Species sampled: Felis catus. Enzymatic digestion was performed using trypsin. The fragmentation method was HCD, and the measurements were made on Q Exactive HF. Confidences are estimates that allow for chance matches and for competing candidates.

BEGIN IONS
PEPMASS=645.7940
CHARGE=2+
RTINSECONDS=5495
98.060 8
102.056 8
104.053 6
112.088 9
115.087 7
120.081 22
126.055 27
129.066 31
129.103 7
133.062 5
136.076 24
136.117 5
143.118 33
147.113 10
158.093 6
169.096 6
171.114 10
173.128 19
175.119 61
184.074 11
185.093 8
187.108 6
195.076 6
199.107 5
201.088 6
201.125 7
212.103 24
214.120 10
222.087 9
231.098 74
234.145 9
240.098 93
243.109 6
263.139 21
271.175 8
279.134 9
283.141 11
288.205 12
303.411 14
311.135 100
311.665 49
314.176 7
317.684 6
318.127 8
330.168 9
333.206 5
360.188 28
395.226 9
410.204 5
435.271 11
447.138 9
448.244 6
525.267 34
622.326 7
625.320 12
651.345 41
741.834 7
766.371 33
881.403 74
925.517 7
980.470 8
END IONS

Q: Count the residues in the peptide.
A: The peptide is 11 residues long.

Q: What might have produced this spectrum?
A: [-17.0265]-QQAVDDSEFLR - fairly high

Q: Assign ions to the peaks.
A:
311.14,b3+
240.10,b2+
881.40,y7+
175.12,y1+
651.35,y5+
766.37,y6+
143.12,int AV-CO
212.10,a2+
120.08,imm F
288.21,y2+
435.27,y3+
283.14,a3+
171.11,int AV
222.09,b2-H2O+
112.09,imm R-NH3
447.14,int DDSE
980.47,y8+
102.06,imm E
271.18,y2-NH3+
158.09,y1-NH3+
410.20,b4+

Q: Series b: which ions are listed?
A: b2, b3 and b4.

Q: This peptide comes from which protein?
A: Huntingtin interacting protein 1 (HIP1, A0ABI7WAI4), residues 424 to 434.

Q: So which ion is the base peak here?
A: m/z: 311.135 | Ion: b3+ | Description: the first 3 residues (QQA), charge 1+

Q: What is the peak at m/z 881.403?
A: The ion at m/z 881.403 is y7+, corresponding to the last 7 residues (DDSEFLR), charge 1+.